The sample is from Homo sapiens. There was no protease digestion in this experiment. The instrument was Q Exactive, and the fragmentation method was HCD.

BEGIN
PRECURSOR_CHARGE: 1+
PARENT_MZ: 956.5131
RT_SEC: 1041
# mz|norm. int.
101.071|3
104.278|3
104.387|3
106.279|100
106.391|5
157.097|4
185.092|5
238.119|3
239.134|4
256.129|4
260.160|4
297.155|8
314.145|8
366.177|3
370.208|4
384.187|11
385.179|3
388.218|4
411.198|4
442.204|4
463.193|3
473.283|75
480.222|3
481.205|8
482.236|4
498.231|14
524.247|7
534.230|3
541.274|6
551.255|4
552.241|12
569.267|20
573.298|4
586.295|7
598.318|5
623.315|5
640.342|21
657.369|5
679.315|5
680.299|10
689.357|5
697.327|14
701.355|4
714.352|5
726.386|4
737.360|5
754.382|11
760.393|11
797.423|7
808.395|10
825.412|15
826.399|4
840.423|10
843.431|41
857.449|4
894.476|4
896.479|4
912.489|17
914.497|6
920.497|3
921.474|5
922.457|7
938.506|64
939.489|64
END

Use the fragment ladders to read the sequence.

In neutral form, the 1+ precursor at m/z 956.5131 has a mass of 955.506 Da.

Series: y; read from: C-terminus; start: water plus a proton (19.018):
y ion 473.283: +454.265 = a gap, left open
y ion 689.357: +216.074 = tentatively C + L/I, or D + T, or E + S, order unknown
y ion 760.393: +71.036 = A
y ion 857.449: +97.056 = P
Remainder from the last y ion to MH+: 99.06 = V

Beginning at a proton (1.007), read the b ions from the N-terminus:
b ion 640.342: +639.335 = a gap, left open
b ion 754.382: +114.040 = N
b ion 825.412: +71.030 = A
From the final b ion to the full peptide (MH+, water subtracted): 113.09 = L/I

Given the precursor mass, the b ion at 640.342 and the y ion at 473.283 break bonds that are 156.10 apart: R

These steps get as far as VPA(216.074 Da)RNAL, leaving the gaps open. L stands for leucine or isoleucine, which have the same mass.

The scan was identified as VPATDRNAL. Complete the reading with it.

TD accounts for the 216.074 gap (calc. 216.075).
Peptide mass: 955.509 Da (calculated).

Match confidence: very strong
Ion assignments:
473.283	y4
939.489	prec-NH3
938.506	prec-H2O
640.342	b6
825.412	b8
754.382	b7
760.393	y7
840.423	y8-NH3
808.395	b8-NH3
797.423	a8
541.274	internal PATDR
737.360	b7-NH3
623.315	b6-NH3
689.357	y6
857.449	y8
726.386	a7